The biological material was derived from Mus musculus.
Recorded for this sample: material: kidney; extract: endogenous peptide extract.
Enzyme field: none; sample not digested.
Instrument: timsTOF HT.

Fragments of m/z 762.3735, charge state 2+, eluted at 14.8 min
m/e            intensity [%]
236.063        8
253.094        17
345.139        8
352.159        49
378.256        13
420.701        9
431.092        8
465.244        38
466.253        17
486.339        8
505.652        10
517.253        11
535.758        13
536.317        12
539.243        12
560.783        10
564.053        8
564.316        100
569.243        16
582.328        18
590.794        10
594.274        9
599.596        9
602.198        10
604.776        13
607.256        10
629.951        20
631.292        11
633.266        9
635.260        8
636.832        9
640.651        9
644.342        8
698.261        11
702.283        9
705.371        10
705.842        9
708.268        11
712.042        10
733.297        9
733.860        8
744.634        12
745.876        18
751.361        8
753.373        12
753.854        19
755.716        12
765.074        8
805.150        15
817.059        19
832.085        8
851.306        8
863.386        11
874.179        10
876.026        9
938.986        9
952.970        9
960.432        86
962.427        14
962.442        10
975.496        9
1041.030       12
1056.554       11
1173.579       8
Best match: DHVLVPMSQRNNN (confident)
Mods: none
Elemental formula: C62H102N22O21S
Error: +0.9 ppm
Protein match: Broad substrate specificity ATP-binding cassette transporter ABCG2 (Abcg2, Q7TMS5)
Location: 6-18
Annotation:
564.316,b5
960.432,y8
352.159,b3
465.244,b4
753.854,parent-17^2
253.094,b2
536.317,a5
753.373,parent-18^2
863.386,y7
517.253,y4